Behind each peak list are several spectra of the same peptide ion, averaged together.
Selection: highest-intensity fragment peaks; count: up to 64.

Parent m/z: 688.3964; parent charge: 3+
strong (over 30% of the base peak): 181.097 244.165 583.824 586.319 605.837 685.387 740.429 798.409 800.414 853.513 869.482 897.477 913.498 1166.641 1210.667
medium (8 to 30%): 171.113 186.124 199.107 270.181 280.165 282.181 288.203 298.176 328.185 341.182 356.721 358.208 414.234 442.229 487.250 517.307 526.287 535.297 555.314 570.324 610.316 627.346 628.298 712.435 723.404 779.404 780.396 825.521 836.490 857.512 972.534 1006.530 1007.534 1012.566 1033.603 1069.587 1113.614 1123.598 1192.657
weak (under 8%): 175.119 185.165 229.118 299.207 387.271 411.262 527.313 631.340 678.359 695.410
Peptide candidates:
1. LK[Carbamidomethyl]DGVGLLPTVLDVVENPK [moderate, 70%]
2. [Carbamidomethyl]-LKDGVGLLPTVLDVVENPK [very low, 25%]
Source protein: D-methionine-binding lipoprotein MetQ (metQ, P28635); Location: 157-175; Taxon: Escherichia coli
Peak annotations (top candidate): 244.165 is y2 | 358.208 is y3 | 487.250 is y4 | 586.319 is y5 | 685.387 is y6 | 800.414 is y7 | 913.498 is y8 | 1012.566 is y9 | 1113.614 is y10 | 1210.667 is y11 | 605.837 is y11 2+ | 299.207 is b2 | 414.234 is b3 | 570.324 is b5 | 627.346 is b6 | 740.429 is b7 | 853.513 is b8 | 341.182 is y3-NH3 | 1192.657 is y11-H2O | 282.181 is b2-NH3 | 199.107 is b3-NH3 2+ | 610.316 is b6-NH3 | 723.404 is b7-NH3 | 836.490 is b8-NH3 | 1033.603 is b10-H2O | 517.307 is b10-H2O 2+ | 712.435 is a7 | 825.521 is a8 | 171.113 is internal GL | 229.118 is internal LD | 270.181 is internal VGL | 280.165 is internal PTV-H2O | 298.176 is internal PTV | 328.185 is internal VLD | 411.262 is internal LPTV | 442.229 is internal VVEN | 526.287 is internal PTVLD

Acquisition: Species: Escherichia coli. Fragmentation was done with HCD.